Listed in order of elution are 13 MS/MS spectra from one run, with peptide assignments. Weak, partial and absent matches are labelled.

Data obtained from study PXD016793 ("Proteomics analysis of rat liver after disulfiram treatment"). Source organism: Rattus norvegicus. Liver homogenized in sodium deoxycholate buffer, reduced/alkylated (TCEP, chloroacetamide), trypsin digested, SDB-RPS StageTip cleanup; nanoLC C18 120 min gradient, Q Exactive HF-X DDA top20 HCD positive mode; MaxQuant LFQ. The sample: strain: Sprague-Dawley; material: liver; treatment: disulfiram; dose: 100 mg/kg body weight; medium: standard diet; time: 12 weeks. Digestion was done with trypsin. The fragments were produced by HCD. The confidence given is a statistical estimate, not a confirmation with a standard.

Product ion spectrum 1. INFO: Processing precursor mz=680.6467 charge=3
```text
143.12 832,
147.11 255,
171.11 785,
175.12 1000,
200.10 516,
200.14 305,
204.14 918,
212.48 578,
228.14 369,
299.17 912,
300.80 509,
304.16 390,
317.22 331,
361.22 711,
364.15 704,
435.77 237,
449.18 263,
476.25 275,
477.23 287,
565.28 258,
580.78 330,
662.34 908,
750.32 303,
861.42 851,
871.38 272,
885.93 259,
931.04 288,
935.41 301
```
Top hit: VAQLEAQC(+57.02)QEPC(+57.02)KDSVR, carrying a sodium ion in place of a proton (+21.982 Da) at an undetermined site (prob. 40%)
Fragment assignments: 175.12 [y1], 299.17 [b3], 861.42 [y7], 143.12 [a2], 171.11 [b2], 361.22 [y3], 200.10 [internal AQ], 750.32 [y12^2], 935.41 [y15^2], 476.25 [y4], 871.38 [y14^2]

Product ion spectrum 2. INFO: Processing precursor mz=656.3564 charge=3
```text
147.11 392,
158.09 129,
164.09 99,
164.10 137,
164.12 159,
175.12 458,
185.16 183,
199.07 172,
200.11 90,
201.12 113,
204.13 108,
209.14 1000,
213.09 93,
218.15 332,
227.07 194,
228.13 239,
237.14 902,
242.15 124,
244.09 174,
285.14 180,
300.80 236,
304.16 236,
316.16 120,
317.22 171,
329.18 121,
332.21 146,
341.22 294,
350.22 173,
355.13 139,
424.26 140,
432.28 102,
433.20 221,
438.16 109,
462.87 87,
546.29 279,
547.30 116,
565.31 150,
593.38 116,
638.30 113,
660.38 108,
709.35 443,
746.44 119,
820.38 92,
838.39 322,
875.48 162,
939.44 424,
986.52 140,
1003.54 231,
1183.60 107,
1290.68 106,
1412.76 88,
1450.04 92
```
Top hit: HVIQSISAQQEK(+57.02)ETIAK (prob. 65%) / HVIQSISAQQEKE(+57.02)TIAK (prob. 10%)
The site of the modification is ambiguous.
Fragment assignments for the leading candidate: 209.14 [a2], 237.14 [b2], 147.11 [y1], 218.15 [y2], 341.22 [internal VIQ], 1003.54 [y8], 350.22 [b3], 875.48 [y7], 565.31 [b5], 332.21 [b3-H2O], 986.52 [y8-NH3], 329.18 [internal IQS], 746.44 [y6], 547.30 [b5-H2O], 201.12 [y2-NH3], 660.38 [b6-H2O]

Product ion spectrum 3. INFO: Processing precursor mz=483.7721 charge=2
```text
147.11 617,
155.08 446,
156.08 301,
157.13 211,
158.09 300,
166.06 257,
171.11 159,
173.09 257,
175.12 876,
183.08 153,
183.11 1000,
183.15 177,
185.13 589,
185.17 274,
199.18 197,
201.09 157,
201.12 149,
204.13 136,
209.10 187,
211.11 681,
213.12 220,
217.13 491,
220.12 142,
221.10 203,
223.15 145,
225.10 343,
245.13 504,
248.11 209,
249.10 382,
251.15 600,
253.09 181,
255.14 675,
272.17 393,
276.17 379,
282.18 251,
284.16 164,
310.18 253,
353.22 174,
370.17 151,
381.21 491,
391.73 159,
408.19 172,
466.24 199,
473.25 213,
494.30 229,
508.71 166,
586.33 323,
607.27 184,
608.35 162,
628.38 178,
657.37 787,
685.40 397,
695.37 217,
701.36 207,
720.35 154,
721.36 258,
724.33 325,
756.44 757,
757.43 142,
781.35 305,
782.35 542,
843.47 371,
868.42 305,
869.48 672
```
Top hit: (+26.02)-PSVALNSPR (prob. 90%)
Bonds covered: 7 of 8
Protein: Sterol carrier protein 2 (Scp2, P11915)
Organism: Rattus norvegicus
Fragment assignments: 183.11 [a2], 175.12 [y1], 657.37 [y6], 756.44 [y7], 211.11 [b2], 255.14 [y2-NH3], 381.21 [b4], 272.17 [y2], 843.47 [y8], 586.33 [y5], 158.09 [y1-NH3], 310.18 [b3], 282.18 [a3], 494.30 [b5], 695.37 [b7], 473.25 [y4], 353.22 [a4]

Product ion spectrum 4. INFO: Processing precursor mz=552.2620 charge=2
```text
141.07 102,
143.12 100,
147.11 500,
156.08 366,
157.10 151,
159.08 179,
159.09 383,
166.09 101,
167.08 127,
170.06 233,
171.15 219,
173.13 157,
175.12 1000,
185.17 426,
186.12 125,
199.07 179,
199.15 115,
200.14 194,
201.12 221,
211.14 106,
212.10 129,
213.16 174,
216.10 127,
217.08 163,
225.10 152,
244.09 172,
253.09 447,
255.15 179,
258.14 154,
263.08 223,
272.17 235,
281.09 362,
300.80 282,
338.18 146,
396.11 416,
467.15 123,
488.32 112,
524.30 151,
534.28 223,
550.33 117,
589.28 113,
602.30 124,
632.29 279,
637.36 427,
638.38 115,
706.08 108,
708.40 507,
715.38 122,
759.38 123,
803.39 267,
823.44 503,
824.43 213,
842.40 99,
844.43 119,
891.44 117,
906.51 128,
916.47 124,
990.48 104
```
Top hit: (+27.99)-DHDASVYLR (prob. 85%)
Bonds covered: 5 of 8
Protein: Sarcosine dehydrogenase, mitochondrial (Sardh, Q64380)
Organism: Rattus norvegicus
Fragment assignments: 175.12 [y1], 708.40 [y6], 823.44 [y7], 253.09 [a2], 637.36 [y5], 396.11 [b3], 281.09 [b2], 263.08 [b2-H2O], 258.14 [internal ASV], 467.15 [b4], 550.33 [y4]

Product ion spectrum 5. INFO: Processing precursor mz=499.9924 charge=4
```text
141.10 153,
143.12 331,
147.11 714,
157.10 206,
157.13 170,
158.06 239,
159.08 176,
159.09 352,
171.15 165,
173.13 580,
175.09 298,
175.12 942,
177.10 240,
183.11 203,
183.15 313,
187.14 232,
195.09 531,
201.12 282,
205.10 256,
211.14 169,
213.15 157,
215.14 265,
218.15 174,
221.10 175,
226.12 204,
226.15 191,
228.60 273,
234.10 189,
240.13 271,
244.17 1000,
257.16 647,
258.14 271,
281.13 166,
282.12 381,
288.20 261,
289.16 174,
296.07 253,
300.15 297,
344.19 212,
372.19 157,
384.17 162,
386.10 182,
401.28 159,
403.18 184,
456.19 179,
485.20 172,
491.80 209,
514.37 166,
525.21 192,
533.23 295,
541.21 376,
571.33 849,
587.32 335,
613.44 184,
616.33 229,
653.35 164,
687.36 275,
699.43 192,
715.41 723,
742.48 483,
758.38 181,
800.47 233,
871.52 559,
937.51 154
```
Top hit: HGSW(+15.99)GSGLDM(+15.99)HTKPWIR (prob. 60%) / HGSWGSGLDM(+15.99)H(+15.99)TKPWIR (prob. 5%)
The site of the modification is ambiguous.
Fragment assignments for the leading candidate: 175.12 [y1], 571.33 [y4], 195.09 [b2], 282.12 [b3], 541.21 [b5], 159.09 [Imm-W], 258.14 [internal SGL], 240.13 [internal SGL-H2O], 288.20 [y2], 800.47 [y6], 699.43 [y5], 937.51 [y7]

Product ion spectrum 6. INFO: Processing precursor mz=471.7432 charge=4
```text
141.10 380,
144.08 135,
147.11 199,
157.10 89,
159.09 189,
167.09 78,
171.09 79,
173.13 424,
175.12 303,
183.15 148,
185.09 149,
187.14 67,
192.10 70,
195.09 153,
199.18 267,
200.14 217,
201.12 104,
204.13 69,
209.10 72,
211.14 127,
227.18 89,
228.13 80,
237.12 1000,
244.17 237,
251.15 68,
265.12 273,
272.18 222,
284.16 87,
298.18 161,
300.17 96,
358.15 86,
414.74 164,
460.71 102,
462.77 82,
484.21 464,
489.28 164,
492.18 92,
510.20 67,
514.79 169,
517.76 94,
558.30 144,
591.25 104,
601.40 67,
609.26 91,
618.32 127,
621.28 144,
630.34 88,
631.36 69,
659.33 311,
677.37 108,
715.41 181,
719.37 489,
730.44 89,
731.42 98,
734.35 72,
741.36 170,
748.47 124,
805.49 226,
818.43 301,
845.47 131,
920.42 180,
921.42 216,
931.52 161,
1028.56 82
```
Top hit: (+57.02)-EGHEVVGVFTIPDKDGK (prob. 20%) / EGH(+57.02)EVVGVFTIPDKDGK (prob. 15%)
The site of the modification is ambiguous.
Fragment assignments for the leading candidate: 659.33 [y6], 147.11 [y1], 591.25 [b5-H2O], 492.18 [b4-H2O], 609.26 [b5], 204.13 [y2], 510.20 [b4]

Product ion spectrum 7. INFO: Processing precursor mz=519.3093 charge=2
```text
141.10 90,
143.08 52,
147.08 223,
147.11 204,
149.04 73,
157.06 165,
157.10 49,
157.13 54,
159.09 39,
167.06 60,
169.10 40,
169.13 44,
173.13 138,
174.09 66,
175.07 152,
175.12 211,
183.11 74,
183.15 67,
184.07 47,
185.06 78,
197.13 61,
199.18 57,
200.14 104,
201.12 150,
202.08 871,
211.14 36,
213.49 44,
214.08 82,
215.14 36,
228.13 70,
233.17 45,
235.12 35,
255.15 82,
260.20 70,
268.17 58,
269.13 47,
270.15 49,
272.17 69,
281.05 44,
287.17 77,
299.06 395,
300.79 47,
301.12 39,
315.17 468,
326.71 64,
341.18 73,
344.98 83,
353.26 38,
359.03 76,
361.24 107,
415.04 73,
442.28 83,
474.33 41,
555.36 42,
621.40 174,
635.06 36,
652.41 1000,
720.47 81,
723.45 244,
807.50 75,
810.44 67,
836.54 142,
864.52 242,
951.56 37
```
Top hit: SNLAPLGIPR (prob. 99%)
Bonds covered: 7 of 9
Fragment assignments: 652.41 [y6], 202.08 [b2], 315.17 [b3], 723.45 [y7], 175.12 [y1], 836.54 [y8], 200.14 [internal NL-CO], 141.10 [internal AP-CO], 442.28 [y4], 255.15 [y2-NH3], 185.06 [b2-NH3], 287.17 [a3], 228.13 [internal NL], 272.17 [y2], 183.15 [internal PL-CO], 174.09 [a2], 326.71 [y6^2], 268.17 [internal PLG], 184.07 [b2-H2O], 555.36 [y5], 169.10 [internal AP], 211.14 [internal PL]

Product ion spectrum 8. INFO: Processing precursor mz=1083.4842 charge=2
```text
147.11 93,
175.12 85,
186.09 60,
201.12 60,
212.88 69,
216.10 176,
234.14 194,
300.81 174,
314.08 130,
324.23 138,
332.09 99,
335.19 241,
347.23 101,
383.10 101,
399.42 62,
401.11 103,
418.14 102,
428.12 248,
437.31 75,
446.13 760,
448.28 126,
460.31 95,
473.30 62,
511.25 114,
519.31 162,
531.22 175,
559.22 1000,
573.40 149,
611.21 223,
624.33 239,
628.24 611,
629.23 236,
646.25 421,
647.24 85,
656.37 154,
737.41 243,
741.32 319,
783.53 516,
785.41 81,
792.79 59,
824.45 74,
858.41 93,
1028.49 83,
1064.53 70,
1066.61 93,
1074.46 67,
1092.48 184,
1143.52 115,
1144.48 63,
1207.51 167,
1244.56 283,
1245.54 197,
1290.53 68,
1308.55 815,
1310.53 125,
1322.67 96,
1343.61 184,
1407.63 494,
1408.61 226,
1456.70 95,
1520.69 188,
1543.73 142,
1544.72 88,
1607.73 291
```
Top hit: C(+39.99)STNLSLVTDC(+57.02)M(+15.99)EHALTSK (prob. 70%)
Fragment assignments: 559.22 [b5], 1308.55 [y11], 446.13 [b4], 628.24 [b6-H2O], 1407.63 [y12], 646.25 [b6], 741.32 [b7-H2O], 1607.73 [y14], 1244.56 [y11-CH4SO], 428.12 [b4-H2O], 335.19 [y3], 629.23 [b6-NH3], 234.14 [y2], 1520.69 [y13], 1092.48 [y9], 216.10 [internal TN], 531.22 [a5], 1207.51 [y10], 519.31 [y5], 656.37 [y6], 1543.73 [y14-CH4SO], 314.08 [b3-H2O], 448.28 [y4], 418.14 [a4], 332.09 [b3], 1456.70 [y13-CH4SO], 147.11 [y1], 858.41 [b8], 1028.49 [y9-CH4SO], 785.41 [y7], 1290.53 [y11-H2O], 1074.46 [b10], 201.12 [internal LS]

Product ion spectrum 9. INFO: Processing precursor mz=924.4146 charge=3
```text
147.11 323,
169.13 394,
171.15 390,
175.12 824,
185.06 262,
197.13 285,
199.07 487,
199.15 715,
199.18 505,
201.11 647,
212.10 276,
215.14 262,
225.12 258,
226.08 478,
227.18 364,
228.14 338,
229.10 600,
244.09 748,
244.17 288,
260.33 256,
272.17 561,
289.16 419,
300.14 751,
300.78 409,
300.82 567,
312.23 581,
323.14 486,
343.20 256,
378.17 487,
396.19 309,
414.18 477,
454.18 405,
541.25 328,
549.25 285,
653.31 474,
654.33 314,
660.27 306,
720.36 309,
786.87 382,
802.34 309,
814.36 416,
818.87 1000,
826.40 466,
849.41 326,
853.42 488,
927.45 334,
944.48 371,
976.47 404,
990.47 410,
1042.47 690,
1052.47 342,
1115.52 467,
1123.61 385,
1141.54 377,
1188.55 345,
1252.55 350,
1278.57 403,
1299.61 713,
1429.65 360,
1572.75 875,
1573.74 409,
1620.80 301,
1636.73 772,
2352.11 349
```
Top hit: ENPMANYTTLPSSIM(+15.99)DHSISPFM(+15.99)R (prob. 35%)
Fragment assignments: 818.87 [y14^2], 175.12 [y1], 1636.73 [y14], 300.14 [internal PMA], 244.09 [b2], 853.42 [y7], 323.14 [b3-H2O], 226.08 [b2-H2O], 414.18 [internal NPMA], 653.31 [y5], 990.47 [y8], 454.18 [b4-H2O], 976.47 [y17^2], 786.87 [y14-CH4SO^2], 1141.54 [y20-H2O^2], 1252.55 [y10], 1188.55 [y10-CH4SO], 549.25 [y4-NH3]

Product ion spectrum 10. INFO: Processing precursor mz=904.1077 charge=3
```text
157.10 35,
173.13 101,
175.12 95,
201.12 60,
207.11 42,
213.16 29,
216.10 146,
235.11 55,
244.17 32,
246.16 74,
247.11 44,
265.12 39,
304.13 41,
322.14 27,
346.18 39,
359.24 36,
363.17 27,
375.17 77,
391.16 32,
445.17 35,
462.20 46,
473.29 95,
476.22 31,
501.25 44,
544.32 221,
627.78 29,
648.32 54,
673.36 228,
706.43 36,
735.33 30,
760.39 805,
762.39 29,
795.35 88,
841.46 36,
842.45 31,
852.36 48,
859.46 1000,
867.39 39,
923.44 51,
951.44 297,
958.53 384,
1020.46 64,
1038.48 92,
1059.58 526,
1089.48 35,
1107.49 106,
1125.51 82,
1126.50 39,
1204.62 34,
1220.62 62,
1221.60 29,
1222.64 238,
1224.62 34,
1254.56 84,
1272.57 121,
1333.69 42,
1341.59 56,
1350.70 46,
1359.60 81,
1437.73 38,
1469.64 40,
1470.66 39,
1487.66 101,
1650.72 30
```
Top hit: SIYHFM(+15.99)GVSSFSQYTVVSEANLAR isolated at M+1 (prob. 99%)
Bonds covered: 21 of 23
Protein: All-trans-retinol dehydrogenase [NAD(+)] ADH4 (Adh4, Q64563)
Organism: Rattus norvegicus
Fragment assignments: 859.46 [y8], 760.39 [y7], 1059.58 [y10], 958.53 [y9], 951.44 [b8], 1222.64 [y11], 673.36 [y6], 544.32 [y5], 216.10 [internal SQ], 1272.57 [b11], 1107.49 [b10-H2O], 1487.66 [b13], 173.13 [a2], 175.12 [y1], 473.29 [y4], 1038.48 [b9], 795.35 [b6], 1254.56 [b11-H2O], 1125.51 [b10], 1359.60 [b12], 246.16 [y2], 1020.46 [b9-H2O], 201.12 [b2], 1341.59 [b12-H2O], 235.11 [internal SF], 648.32 [b5], 852.36 [b7], 1350.70 [y12], 247.11 [internal YT-H2O], 501.25 [b4], 207.11 [internal SF-CO], 304.13 [internal SSF-H2O], 1469.64 [b13-H2O], 346.18 [b3-H2O], 265.12 [internal YT], 867.39 [b15-H2O^2], 1437.73 [y13], 359.24 [y3], 841.46 [y8-H2O], 157.10 [internal GV], 1204.62 [y11-H2O], 842.45 [y8-NH3], 476.22 [b8^2], 1650.72 [b14], 735.33 [b13-H2O^2], 627.78 [b11-H2O^2], 322.14 [internal SSF], 363.17 [internal FSQ]

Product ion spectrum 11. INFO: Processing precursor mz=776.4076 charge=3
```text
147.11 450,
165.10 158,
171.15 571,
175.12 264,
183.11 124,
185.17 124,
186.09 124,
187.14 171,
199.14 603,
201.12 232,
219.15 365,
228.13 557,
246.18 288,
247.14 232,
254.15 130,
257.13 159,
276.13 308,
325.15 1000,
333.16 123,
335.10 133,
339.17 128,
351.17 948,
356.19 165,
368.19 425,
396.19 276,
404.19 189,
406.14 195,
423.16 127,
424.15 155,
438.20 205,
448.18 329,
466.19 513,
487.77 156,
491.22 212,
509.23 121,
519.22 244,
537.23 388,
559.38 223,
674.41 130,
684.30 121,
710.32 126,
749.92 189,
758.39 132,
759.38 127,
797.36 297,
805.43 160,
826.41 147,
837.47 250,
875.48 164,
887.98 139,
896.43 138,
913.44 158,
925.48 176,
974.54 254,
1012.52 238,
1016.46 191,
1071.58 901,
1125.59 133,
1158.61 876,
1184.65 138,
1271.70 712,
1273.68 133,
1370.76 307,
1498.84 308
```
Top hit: LD(-18.01)NASAFQGAVISPHYDSLLVK (prob. 85%)
Bonds covered: 13 of 21
Protein: Pyruvate carboxylase, mitochondrial (Pc, P52873)
Organism: Rattus norvegicus
Fragment assignments: 325.15 [b3], 1071.58 [y9], 1158.61 [y10], 1271.70 [y11], 228.13 [internal GAV], 466.19 [b5-NH3], 147.11 [y1], 368.19 [a4], 537.23 [b6-NH3], 276.13 [internal FQ], 1498.84 [y14], 1370.76 [y12], 246.18 [y2], 396.19 [b4], 974.54 [y8], 837.47 [y7], 201.12 [internal IS], 559.38 [y5], 749.92 [y14^2], 404.19 [internal AFQG], 356.19 [internal QGAV], 805.43 [y15-NH3^2], 257.13 [internal QGA], 487.77 [y8^2], 674.41 [y6], 186.09 [internal NA], 183.11 [a2], 333.16 [internal FQG], 684.30 [b7-NH3]

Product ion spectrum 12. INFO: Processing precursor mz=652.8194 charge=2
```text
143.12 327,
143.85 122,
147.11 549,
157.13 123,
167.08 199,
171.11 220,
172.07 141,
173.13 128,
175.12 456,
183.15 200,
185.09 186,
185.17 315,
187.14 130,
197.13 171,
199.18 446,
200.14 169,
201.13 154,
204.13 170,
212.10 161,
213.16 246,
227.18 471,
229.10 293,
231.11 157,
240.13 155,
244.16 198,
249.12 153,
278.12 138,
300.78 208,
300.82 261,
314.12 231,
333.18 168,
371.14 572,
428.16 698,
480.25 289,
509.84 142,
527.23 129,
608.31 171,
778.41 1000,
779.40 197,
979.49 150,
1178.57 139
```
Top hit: C(+39.99)IGGGVGLQFGEK (prob. 70%)
Fragment assignments: 778.41 [y7], 428.16 [b5], 371.14 [b4], 147.11 [y1], 229.10 [a2], 480.25 [y4], 314.12 [b3], 608.31 [y5], 333.18 [y3], 172.07 [internal GGG], 527.23 [b6]

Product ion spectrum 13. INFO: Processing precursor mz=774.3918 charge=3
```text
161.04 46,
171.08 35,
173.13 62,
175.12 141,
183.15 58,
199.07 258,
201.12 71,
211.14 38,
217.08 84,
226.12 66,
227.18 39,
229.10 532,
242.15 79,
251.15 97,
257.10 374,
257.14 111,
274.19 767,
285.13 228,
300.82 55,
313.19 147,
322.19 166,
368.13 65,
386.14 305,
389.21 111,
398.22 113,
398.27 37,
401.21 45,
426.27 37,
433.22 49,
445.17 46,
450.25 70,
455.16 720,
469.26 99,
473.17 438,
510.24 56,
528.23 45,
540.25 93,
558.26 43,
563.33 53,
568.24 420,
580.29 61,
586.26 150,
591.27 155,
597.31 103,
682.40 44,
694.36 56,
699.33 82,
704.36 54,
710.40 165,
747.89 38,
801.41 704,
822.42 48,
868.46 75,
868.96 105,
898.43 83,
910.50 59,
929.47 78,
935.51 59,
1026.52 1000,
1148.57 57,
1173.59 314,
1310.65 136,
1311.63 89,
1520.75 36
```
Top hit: C(+39.99)IESLLQAIHFPQPLSDDVR (prob. 75%)
Fragment assignments: 1026.52 [y9], 274.19 [y2], 455.16 [b4-H2O], 801.41 [y7], 229.10 [a2], 473.17 [b4], 568.24 [b5-H2O], 257.10 [b2], 1173.59 [y10], 386.14 [b3], 199.07 [internal ES-H2O], 285.13 [internal HF], 322.19 [internal AIH], 591.27 [y5], 586.26 [b5], 313.19 [internal LQA], 175.12 [y1], 1310.65 [y11], 398.22 [internal IHF], 257.14 [internal HF-CO], 389.21 [y3], 868.96 [y15^2+i], 469.26 [internal AIHF], 251.15 [internal IH], 217.08 [internal ES], 898.43 [b8], 699.33 [b6], 242.15 [internal LQ], 929.47 [y8], 868.46 [y15^2], 201.12 [internal SL], 450.25 [internal QAIH], 226.12 [internal PQ], 368.13 [b3-H2O], 173.13 [internal SL-CO], 183.15 [internal PL-CO], 1148.57 [b10], 510.24 [internal HFPQ], 704.36 [y6], 445.17 [a4], 528.23 [internal PLSDD], 401.21 [y7^2], 558.26 [a5], 227.18 [internal LL], 747.89 [y13^2], 211.14 [internal PL], 426.27 [internal LLQA], 1520.75 [b13]